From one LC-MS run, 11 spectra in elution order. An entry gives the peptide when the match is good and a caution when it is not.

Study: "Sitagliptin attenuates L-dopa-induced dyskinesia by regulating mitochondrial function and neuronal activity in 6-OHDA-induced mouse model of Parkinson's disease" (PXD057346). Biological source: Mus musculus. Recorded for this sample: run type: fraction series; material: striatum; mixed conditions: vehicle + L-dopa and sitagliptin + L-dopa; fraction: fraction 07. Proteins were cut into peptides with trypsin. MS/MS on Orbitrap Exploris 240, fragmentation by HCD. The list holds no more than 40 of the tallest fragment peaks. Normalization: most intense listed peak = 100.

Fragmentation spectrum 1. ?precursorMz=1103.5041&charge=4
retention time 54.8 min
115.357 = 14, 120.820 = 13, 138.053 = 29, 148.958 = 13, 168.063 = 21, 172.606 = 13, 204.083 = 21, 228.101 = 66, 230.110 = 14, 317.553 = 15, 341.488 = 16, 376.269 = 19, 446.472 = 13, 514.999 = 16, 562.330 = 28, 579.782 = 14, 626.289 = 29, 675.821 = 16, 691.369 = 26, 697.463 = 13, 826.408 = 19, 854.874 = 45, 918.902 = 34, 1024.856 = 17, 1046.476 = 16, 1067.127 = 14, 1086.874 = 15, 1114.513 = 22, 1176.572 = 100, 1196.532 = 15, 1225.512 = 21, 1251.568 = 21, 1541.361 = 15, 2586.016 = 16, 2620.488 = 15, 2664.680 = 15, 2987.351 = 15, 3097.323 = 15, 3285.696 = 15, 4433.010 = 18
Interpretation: (+229.16)-N(+0.98)GNPNVSSNHVNEDQPEAEEGITQENSIPSDSVEGEK(+229.16) selected as M+1
Probability correct: 0.80
Precursor neutral mass: 4409.987 Da (M+1 peak)
Assigned peaks:
376.269	y1
562.330	y3
691.369	y4
1176.572	y9
826.408	b6
1114.513	b9
1251.568	b10
626.289	b10^2
675.821	b11^2
854.874	b14^2
918.902	b15^2
579.782	y9-H2O^2
230.110	int. TQ

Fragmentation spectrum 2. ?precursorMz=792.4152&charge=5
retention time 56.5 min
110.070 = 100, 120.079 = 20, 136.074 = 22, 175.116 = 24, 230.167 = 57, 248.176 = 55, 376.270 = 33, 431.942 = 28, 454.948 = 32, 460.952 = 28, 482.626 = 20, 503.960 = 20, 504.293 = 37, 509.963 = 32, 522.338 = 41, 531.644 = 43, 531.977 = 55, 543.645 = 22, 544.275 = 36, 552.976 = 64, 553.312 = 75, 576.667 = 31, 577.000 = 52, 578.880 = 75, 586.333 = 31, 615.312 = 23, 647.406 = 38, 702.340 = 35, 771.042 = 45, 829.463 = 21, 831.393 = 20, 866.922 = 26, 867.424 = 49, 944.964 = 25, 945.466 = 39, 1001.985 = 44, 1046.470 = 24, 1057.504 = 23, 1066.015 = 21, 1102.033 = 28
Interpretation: (+229.16)-K(+229.16)LETLLHSM(+15.99)EVAQNGVAK(+229.16)EEGTGESAGGSPAR selected as M+1
Probability correct: 0.90
Other candidates: (+229.16)-K(+229.16)LETLLHSM(+15.99)EVAQN(+0.98)GVAK(+229.16)EEGTGESAGGSPAR [0.05]
Cleavages seen: 15 of 31 | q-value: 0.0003 | Precursor neutral mass: 3957.040 Da (M+1 peak)
Assigned peaks (best match):
175.116	y1
544.275	y6
615.312	y7
702.340	y8
1046.470	y12
866.922	y16^2
944.964	y18^2
1001.985	y19^2
1066.015	y20^2
522.338	b5^2
578.880	b6^2
647.406	b7^2
431.942	b7^3
460.952	b8^3
509.963	b9^3
552.976	b10^3
1057.504	y20-NH3^2
110.070	Imm-H
230.167	cleaved tag
553.312	b10^3 isotope
867.424	y16^2 isotope
945.466	y18^2 isotope

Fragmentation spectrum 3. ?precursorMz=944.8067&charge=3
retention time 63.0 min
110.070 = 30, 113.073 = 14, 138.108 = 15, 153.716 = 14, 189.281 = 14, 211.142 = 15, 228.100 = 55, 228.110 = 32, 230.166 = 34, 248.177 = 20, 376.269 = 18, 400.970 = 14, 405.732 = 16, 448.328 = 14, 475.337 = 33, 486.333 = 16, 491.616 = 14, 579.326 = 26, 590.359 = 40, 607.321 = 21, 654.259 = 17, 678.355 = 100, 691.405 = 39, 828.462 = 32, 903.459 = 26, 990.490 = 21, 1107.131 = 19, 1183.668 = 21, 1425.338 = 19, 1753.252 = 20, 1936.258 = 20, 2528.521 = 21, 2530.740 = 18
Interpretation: (+229.16)-Q(+0.98)TFAPQSGPQSSSDILEHTDVK(+229.16) selected as M+1
Probability correct: 0.85
Cleavages seen: 10 of 21 | Precursor neutral mass: 2831.398 Da (M+1 peak)
Assigned peaks:
376.269	y1
475.337	y2
590.359	y3
691.405	y4
828.462	y5
1183.668	y8
607.321	b3
678.355	b4
903.459	b6
990.490	b7
405.732	y5-H2O^2
579.326	a3
110.070	Imm-H
230.166	cleaved tag

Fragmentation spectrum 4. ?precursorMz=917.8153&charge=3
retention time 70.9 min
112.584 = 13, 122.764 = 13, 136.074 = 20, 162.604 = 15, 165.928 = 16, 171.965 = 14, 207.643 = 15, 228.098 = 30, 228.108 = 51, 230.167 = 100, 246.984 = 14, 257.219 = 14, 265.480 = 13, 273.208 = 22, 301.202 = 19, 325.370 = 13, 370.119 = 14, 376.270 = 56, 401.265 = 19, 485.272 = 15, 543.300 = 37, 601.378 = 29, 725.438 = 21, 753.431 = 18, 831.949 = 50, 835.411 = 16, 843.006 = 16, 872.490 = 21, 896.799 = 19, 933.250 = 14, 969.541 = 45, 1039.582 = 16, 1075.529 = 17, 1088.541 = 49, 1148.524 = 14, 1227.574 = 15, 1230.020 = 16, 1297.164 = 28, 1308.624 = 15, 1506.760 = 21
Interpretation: (+229.16)-AGAGGPLYGDGYGFRLPPSSPQK(+229.16) selected as M+1
Probability correct: 0.90
Cleavages seen: 9 of 22 | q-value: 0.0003 | Precursor neutral mass: 2750.424 Da (M+1 peak)
Assigned peaks:
376.270	y1
601.378	y3
872.490	y6
969.541	y7
485.272	y7^2
831.949	y13^2
301.202	b1
543.300	b5
753.431	b7
1088.541	b10
1308.624	b12
1075.529	b20^2
273.208	a1
401.265	a3
725.438	a7
136.074	Imm-Y
230.167	cleaved tag

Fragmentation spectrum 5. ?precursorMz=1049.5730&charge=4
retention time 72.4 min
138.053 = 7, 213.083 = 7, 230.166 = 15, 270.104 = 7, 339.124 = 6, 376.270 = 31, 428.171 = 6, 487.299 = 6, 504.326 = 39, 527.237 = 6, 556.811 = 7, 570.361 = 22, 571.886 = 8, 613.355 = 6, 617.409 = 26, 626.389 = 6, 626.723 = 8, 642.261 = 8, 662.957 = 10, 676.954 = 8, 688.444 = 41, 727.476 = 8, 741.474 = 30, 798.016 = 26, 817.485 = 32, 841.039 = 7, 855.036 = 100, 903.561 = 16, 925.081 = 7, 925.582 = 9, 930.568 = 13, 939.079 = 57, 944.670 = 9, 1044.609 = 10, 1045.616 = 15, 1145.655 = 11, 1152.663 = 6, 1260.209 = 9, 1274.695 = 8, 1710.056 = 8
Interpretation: (+229.16)-K(+229.16)K(+229.16)PTPIQ(+0.98)LNPAPDGSAVN(+0.98)GTSSAETNLEALQK(+229.16)
Probability correct: 0.90
Other candidates: (+229.16)-K(+229.16)K(+229.16)PTPIQ(+0.98)LNPAPDGSAVNGTSSAETNLEALQK(+229.16) selected as M+1 [0.05]
Cleavages seen: 18 of 31 | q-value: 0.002 | Precursor neutral mass: 4194.263 Da
Assigned peaks (best match):
376.270	y1
504.326	y2
617.409	y3
688.444	y4
817.485	y5
930.568	y6
1044.609	y7
1145.655	y8
1274.695	y9
944.670	b2
571.886	b4^2
676.954	b6^2
741.474	b7^2
798.016	b8^2
855.036	b9^2
570.361	b9^3
903.561	b10^2
939.079	b11^2
626.389	b11^3
1152.663	b16^2
487.299	y2-NH3
213.083	int. PD
270.104	int. PDG
428.171	int. PDGSA
527.237	int. PDGSAV
230.166	cleaved tag
626.723	b11^3 isotope

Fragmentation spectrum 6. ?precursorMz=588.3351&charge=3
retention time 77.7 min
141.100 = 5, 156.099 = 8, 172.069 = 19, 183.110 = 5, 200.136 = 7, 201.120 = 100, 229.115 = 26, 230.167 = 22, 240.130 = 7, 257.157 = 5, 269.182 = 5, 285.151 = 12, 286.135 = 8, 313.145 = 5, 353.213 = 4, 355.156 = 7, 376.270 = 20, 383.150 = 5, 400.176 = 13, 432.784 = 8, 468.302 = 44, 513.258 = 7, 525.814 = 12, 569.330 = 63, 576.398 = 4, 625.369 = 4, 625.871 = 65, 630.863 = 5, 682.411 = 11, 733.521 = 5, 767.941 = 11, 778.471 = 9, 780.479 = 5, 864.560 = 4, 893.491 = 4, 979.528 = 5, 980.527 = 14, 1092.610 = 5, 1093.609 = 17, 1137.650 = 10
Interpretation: DIGNIISDAMK(+229.16)K(+229.16)
Probability correct: 0.99
Cleavages seen: 10 of 11 | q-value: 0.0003 | Precursor neutral mass: 1761.983 Da
Assigned peaks:
376.270	y1
733.521	y2
864.560	y3
432.784	y3^2
468.302	y4^2
525.814	y5^2
1137.650	y6
569.330	y6^2
625.871	y7^2
682.411	y8^2
767.941	y10^2
229.115	b2
286.135	b3
400.176	b4
513.258	b5
383.150	b4-NH3
201.120	a2
172.069	int. GN
285.151	int. IGN
230.167	cleaved tag

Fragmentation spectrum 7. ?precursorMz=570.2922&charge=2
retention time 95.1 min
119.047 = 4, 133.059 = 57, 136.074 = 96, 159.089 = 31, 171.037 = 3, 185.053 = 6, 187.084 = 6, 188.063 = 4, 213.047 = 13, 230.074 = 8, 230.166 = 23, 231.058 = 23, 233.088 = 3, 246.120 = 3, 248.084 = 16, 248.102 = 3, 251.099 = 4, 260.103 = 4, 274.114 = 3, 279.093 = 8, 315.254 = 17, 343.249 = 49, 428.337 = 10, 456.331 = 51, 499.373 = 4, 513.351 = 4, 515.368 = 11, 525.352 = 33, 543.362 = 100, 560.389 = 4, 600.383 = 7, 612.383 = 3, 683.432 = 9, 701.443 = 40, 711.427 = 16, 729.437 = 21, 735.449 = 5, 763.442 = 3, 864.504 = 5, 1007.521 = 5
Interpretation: (+229.16)-LISWYDN
Probability correct: 0.99
Cleavages seen: 6 of 6 | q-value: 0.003 | Precursor neutral mass: 1138.570 Da
Assigned peaks:
133.059	y1
248.084	y2
343.249	b1
456.331	b2
543.362	b3
729.437	b4
1007.521	b6
230.074	y2-H2O
231.058	y2-NH3
525.352	b3-H2O
711.427	b4-H2O
315.254	a1
428.337	a2
515.368	a3
701.443	a4
246.120	int. SW-CO
251.099	int. YD-CO
274.114	int. SW
279.093	int. YD
136.074	Imm-Y
159.089	Imm-W
230.166	cleaved tag

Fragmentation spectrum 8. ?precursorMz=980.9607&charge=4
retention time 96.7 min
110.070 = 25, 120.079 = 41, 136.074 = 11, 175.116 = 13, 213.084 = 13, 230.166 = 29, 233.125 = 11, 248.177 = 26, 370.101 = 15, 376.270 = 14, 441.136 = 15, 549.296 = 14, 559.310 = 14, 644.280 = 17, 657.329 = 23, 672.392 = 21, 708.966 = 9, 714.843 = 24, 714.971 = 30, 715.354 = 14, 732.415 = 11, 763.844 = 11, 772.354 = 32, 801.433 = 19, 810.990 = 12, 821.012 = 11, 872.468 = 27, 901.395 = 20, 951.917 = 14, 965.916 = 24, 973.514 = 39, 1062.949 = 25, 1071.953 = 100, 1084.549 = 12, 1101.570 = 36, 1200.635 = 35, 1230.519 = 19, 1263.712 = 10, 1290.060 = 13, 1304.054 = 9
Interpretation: (+229.16)-ARSQGPRDTDDDEEEPDPYGFIVQTAEIAEIAR selected as M+1
Probability correct: 0.99
Cleavages seen: 17 of 32 | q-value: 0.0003 | Precursor neutral mass: 3919.814 Da (M+1 peak)
Assigned peaks:
175.116	y1
559.310	y5
801.433	y7
872.468	y8
973.514	y9
1101.570	y10
1200.635	y11
672.392	b4
549.296	b8^2
657.329	b10^2
714.843	b11^2
772.354	b12^2
901.395	b14^2
965.916	b15^2
644.280	b15^3
1071.953	b17^2
714.971	b17^3
1230.519	b20^2
1304.054	b21^2
1084.549	y10-NH3
763.844	b12-NH3^2
1062.949	b17-H2O^2
213.084	int. PD
120.079	Imm-F
136.074	Imm-Y
230.166	cleaved tag

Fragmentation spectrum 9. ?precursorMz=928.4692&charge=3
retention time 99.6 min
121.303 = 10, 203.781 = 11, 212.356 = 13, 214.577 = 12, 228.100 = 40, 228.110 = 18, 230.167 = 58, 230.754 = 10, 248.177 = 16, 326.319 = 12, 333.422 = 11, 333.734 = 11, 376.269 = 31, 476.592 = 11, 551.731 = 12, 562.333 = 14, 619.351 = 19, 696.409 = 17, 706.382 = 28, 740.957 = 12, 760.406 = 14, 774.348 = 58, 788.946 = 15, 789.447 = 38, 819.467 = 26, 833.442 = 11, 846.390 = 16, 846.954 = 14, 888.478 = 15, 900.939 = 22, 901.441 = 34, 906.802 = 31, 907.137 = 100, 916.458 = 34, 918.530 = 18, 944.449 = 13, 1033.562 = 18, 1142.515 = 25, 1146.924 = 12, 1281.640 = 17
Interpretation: (+229.16)-EGGWDAVM(+15.99)DWK(+229.16)DVLSGGEK(+229.16) selected as M+1
Probability correct: 0.98
Cleavages seen: 10 of 18 | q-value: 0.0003 | Precursor neutral mass: 2782.386 Da (M+1 peak)
Assigned peaks:
376.269	y1
562.333	y3
619.351	y4
706.382	y5
819.467	y6
918.530	y7
1033.562	y8
788.946	y10^2
774.348	b5
944.449	b7
1142.515	b9-CH4SO
916.458	a7
906.802	prec-CH4SO^3
230.167	cleaved tag
789.447	y10^2 isotope
907.137	prec-CH4SO^3 isotope

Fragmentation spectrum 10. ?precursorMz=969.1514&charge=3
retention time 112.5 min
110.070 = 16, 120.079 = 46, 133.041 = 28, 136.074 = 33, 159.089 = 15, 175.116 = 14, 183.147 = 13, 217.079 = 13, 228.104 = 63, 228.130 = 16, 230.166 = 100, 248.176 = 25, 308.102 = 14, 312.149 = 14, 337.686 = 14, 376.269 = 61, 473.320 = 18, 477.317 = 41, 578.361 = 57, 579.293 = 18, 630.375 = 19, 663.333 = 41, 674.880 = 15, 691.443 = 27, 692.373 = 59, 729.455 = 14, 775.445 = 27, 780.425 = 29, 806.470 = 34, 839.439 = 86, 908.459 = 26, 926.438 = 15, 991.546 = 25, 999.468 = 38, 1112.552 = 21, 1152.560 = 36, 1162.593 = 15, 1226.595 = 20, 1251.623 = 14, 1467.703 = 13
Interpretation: (+229.16)-M(+15.99)TTLFC(+57.02)INVLSEVC(+57.02)GQ(+0.98)DITTK(+229.16)
Probability correct: 0.95
Cleavages seen: 14 of 20 | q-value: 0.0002 | Precursor neutral mass: 2904.432 Da
Assigned peaks:
376.269	y1
477.317	y2
578.361	y3
691.443	y4
806.470	y5
1152.560	y8
1251.623	y9
1467.703	y11
579.293	b3
692.373	b4
839.439	b5
999.468	b6
1112.552	b7
1226.595	b8
775.445	b5-CH4SO
1162.593	b8-CH4SO
217.079	int. SE
228.130	int. IN
308.102	int. FC(+57.02)
120.079	Imm-F
133.041	Imm-C(cam)
230.166	cleaved tag

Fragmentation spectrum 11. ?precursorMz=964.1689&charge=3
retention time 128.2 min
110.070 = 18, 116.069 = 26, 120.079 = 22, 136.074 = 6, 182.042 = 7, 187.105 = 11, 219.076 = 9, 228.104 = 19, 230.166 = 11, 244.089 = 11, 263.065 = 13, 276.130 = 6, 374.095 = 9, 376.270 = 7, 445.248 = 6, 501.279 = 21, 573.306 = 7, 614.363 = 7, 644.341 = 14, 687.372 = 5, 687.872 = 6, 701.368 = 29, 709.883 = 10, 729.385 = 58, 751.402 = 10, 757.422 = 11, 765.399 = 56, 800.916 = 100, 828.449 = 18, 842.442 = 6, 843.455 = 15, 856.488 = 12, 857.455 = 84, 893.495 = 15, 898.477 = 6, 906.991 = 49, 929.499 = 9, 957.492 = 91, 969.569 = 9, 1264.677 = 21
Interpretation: (+229.16)-GVDIDVEPPLHQALVLLQDM(+15.99)AGFAP
Probability correct: 0.90
Cleavages seen: 13 of 24 | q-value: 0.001 | Precursor neutral mass: 2889.485 Da
Assigned peaks:
116.069	y1
187.105	y2
501.279	b3
614.363	b4
729.385	b5
828.449	b6
957.492	b7
1264.677	b10
701.368	b11^2
765.399	b12^2
800.916	b13^2
857.455	b14^2
906.991	b15^2
898.477	b15-NH3^2
929.499	a7
219.076	int. M(+15.99)A
244.089	int. QD
263.065	int. DM(+15.99)
276.130	int. AGF
445.248	int. PPLH
573.306	int. PPLHQ
644.341	int. PPLHQA
110.070	Imm-H
120.079	Imm-F
230.166	cleaved tag